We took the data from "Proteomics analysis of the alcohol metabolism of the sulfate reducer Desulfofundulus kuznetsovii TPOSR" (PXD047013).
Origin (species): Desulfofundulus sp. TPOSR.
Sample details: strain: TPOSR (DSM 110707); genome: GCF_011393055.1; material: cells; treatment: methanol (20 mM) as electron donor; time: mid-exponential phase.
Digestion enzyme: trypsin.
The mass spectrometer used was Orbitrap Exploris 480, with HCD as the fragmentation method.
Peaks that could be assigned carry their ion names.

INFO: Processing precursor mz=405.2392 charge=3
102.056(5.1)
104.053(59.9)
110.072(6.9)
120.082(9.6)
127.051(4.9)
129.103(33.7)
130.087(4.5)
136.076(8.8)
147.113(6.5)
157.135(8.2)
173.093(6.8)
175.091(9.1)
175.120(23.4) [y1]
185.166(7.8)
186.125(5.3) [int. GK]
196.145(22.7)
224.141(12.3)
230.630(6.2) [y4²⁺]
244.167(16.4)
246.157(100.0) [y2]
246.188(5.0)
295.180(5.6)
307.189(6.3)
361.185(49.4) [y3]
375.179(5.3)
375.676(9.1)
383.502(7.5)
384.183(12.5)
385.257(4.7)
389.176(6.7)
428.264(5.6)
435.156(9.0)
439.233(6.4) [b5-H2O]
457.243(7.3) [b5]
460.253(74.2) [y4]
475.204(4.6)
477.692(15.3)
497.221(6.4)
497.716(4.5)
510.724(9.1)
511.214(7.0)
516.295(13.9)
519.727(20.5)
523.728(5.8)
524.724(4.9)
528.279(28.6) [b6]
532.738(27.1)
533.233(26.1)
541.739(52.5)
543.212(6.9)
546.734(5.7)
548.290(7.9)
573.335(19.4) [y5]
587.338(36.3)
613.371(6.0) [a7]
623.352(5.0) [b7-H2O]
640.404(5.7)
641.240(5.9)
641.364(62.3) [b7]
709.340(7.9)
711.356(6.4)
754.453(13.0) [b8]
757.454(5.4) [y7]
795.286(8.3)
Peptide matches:
#1 GDGKVALIVDAR [confident]
Modified residues: none; Chemical formula: C52H92N16O17; Calculated monoisotopic mass: 1212.6826 Da; Precursor mass error: +10.8 ppm; Share of listed intensity explained: 41%; Bond coverage: 7 of 11; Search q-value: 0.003; Neutral mass: 1212.696 Da; Peptide ends: one end was not made by the enzyme; Order not shown by the fragments: G1-V5